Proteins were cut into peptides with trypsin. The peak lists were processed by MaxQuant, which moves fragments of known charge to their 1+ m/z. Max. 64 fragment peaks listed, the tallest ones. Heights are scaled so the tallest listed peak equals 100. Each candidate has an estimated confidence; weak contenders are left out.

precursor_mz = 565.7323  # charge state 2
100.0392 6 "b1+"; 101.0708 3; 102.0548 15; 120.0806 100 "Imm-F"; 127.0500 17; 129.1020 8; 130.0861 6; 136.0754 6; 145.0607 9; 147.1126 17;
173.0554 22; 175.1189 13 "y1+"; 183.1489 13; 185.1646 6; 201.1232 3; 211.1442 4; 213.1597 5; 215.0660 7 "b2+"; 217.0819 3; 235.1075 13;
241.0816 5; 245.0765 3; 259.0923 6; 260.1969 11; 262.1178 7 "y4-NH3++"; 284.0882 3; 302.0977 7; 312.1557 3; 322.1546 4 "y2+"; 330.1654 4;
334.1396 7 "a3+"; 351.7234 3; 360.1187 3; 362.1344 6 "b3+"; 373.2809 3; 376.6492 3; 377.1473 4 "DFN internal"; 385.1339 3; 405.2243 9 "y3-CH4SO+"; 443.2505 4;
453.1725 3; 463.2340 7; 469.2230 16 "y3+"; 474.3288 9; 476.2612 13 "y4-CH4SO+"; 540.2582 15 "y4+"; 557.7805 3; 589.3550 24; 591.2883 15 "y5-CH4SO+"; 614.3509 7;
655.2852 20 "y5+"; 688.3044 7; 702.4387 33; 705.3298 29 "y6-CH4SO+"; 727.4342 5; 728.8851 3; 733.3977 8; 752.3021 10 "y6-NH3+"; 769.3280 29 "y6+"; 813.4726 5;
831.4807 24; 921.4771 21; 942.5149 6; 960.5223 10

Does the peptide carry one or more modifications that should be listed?
Yes. Modification entry: acetylation on the N-terminus and oxidation on M8.

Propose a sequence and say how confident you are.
{"(ac)-GDFNDAFM(ox)R": "99%"}